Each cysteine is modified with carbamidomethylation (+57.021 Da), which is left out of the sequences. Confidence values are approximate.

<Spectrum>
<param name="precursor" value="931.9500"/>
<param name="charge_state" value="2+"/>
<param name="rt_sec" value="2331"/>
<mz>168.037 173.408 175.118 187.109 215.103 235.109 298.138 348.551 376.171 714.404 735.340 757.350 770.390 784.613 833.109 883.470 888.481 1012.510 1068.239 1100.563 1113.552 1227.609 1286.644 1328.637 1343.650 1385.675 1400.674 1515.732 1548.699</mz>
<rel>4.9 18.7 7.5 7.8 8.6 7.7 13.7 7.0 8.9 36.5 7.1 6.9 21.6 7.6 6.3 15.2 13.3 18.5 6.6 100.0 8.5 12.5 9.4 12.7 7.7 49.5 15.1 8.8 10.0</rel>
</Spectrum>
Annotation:
ion	m/z
y1 +R	175.118
y8	888.481
y10 +PD	1100.563
y11 +W	1286.644
y12 +G	1343.650
y13 +G	1400.674
y14 +D	1515.732
b2 +AY	235.109
Candidate: AYIDGGWPDGLTVEVDR (almost certain)
Calculated monoisotopic mass: 1861.8846 Da
Precursor mass error: +0.4 ppm
Bond coverage: 8 of 16
Protein match: Pyruvate, phosphate dikinase (ppdK, A0A0D8FS54)
Residues: 53-69
Organism: Ferrimicrobium acidiphilum
Neutral mass: 1861.885 Da
Residues whose order the peaks leave open: A1-Y2, P8-D9, G10-D16
Another precursor seems to contribute: DVTYGTNTELGFDYLR, charge 2, m/z 932.44; its peaks: b2 215.103, y6 770.390, y7 883.470, y8 1012.510, y10 1227.609, y12 1385.675

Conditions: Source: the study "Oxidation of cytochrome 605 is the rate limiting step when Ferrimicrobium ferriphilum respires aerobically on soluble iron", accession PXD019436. Sampled organism(s): Ferrimicrobium acidiphilum DSM 19497. Protein cleavage by trypsin. Spectra were recorded on Orbitrap Fusion using HCD fragmentation.